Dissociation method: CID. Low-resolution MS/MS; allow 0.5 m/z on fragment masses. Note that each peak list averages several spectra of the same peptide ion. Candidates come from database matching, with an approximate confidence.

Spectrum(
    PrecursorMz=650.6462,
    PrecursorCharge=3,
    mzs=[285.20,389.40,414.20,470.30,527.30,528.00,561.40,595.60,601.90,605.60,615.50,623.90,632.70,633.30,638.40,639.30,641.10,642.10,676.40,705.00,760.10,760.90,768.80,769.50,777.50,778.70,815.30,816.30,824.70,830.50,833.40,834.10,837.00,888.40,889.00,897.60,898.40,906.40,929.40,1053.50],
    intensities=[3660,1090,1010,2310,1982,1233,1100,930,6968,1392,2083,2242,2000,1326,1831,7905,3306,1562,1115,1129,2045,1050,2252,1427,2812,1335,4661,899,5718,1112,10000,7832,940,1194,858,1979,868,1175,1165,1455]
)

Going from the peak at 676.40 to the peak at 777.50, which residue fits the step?
Gap of 101.10 observed, consistent with residue mass 101.05 for threonine (T).

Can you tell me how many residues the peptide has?
It has 15 residues.

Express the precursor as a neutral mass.
Mass (neutral) 1948.917 Da, computed as (m/z − 1.00728) × 3.

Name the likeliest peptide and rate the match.
FHEQLLEFETDEKER, probability 0.99

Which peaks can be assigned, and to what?
- y13²⁺, 833.40
- y14³⁺, 601.90
- b2, 285.20
- y6, 777.50
- b12²⁺ or y12-H2O²⁺, 760.10
- y8²⁺, 527.30
- b7, 897.60
- y8, 1053.50
- y7, 906.40
- y11²⁺, 705.00
- y5, 676.40
- y4, 561.40
- b3, 414.20
- b7 13C, 898.40

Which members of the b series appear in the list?
b2, b3 and b7.